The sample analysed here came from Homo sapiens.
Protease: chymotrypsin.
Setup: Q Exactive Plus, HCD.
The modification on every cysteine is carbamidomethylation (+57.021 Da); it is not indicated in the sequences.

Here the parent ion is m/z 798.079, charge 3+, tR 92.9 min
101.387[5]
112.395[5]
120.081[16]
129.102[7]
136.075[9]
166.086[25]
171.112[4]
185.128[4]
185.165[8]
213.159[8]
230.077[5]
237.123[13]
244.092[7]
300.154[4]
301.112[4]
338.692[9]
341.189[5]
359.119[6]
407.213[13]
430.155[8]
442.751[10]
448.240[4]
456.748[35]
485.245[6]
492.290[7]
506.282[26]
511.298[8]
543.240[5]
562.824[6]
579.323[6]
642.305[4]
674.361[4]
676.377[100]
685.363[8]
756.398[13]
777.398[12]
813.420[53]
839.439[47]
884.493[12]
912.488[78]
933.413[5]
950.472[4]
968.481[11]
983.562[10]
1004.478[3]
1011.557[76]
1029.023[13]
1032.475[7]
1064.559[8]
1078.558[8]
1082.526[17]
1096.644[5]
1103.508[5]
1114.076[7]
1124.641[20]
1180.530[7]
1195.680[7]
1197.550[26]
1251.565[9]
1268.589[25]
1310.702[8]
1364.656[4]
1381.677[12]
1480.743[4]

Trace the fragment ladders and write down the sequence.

The neutral mass calculated from the precursor m/z 798.079 and charge 3+ is 2391.215 Da.

y-ion ladder, read starting at the C-terminus, from H2O plus a proton (19.018):
y1 166.086: +147.068 = F
y2 237.123: +71.037 = A
y4 492.290: +255.167 = a gap that may be R + V (this step gives no order)
y5 579.323: +87.033 = S
y6 676.377: +97.054 = P
y7 839.439: +163.062 = Y
y8 968.481: +129.042 = E
y9 1082.526: +114.045 = N
y10 1197.550: +115.024 = D
y11 1268.589: +71.039 = A
y12 1381.677: +113.088 = L/I
y13 1480.743: +99.066 = V
Difference between MH+ and the last y ion: 911.48 = residues not identified by this step

b series (read from the N-terminus; start 1.007, a proton):
b(n) 485.245: +484.238 = residues not identified by this step
b(n) 685.363: +200.118 = a gap that may be L/I + S, or T + V (this step gives no order)
b(n) 756.398: +71.035 = A
b(n) 813.420: +57.022 = G
b(n) 912.488: +99.068 = V
b(n) 1011.557: +99.069 = V
b(n) 1124.641: +113.084 = L/I
b(n) 1195.680: +71.039 = A
b(n) 1310.702: +115.022 = D

What the steps support is [484.238 Da][200.118 Da]AGVVLADNEYPS[255.167 Da]AF; they leave the rest open. Leu and Ile weigh the same, so both are written L.

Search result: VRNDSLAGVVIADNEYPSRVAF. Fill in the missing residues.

484.238 = VRND (calculated 484.239)
200.118 = SL (calculated 200.116)
255.167 = RV (calculated 255.170)
Calculated mass 2391.218 Da; observed 2391.215 Da.

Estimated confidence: secure, 99%
Peak annotations:
120.081 b2-NH3^2
136.075 immonium Y
166.086 y1
171.112 int VA
185.128 int LA
185.165 int VI-CO
213.159 int VI
230.077 int ND
237.123 y2
244.092 int NE
300.154 int IAD
301.112 int ADN
338.692 y6^2
359.119 int DNE
407.213 b8^2
430.155 int ADNE
456.748 b9^2
485.245 b4
492.290 y4
506.282 b10^2
511.298 int PSRVA
562.824 b11^2
579.323 y5
676.377 y6
685.363 b6
756.398 b7
777.398 b15^2
813.420 b8
839.439 y7
884.493 a9
912.488 b9
950.472 y8-H2O
968.481 y8
983.562 a10
1011.557 b10
1029.023 b19^2
1078.558 b20^2
1082.526 y9
1096.644 a11
1114.076 b21^2
1124.641 b11
1180.530 y10-NH3
1195.680 b12
1197.550 y10
1251.565 y11-NH3
1268.589 y11
1310.702 b13
1364.656 y12-NH3
1381.677 y12
1480.743 y13